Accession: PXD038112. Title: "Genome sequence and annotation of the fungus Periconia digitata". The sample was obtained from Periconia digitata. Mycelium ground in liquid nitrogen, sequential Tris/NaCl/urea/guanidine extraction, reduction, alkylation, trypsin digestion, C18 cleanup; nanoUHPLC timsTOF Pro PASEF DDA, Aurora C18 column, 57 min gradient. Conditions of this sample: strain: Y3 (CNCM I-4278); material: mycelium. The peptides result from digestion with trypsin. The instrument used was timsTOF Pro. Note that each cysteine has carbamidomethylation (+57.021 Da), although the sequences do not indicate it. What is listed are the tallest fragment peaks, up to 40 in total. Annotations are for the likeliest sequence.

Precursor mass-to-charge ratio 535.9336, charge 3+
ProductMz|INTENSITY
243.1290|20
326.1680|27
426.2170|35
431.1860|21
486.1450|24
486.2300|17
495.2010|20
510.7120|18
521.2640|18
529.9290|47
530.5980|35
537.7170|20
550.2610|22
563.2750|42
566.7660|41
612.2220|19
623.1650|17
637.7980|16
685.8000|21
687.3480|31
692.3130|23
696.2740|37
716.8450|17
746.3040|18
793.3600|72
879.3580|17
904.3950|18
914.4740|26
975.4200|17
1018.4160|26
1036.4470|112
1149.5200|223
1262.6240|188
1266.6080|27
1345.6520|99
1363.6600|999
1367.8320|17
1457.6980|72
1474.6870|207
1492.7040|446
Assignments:
m/z 426.22: y3 +HNR
m/z 563.28: y4 +H
m/z 692.31: y5 +E
m/z 793.36: y6 +T
m/z 1036.45: y8 +NE
m/z 1149.52: y9 +L
m/z 1262.62: y10 +L
m/z 1363.66: y11 +T
m/z 1492.70: y12 +E
m/z 243.13: b2 +IE
m/z 914.47: b8
m/z 904.40: y7-18
m/z 1345.65: y11-18
m/z 1474.69: y12-18
m/z 326.17: b3-18
m/z 529.93: parent-18^3
Top hit: IETLLNETEHHNR
ID confidence: firm, 99%
Modifications: none
Error: -7.3 ppm
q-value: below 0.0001
From protein: 2-oxoglutarate dehydrogenase, mitochondrial (PDIGIT_LOCUS3698, A0A9W4U744)
Taxon: Periconia digitata
Precursor neutral mass: 1604.779 Da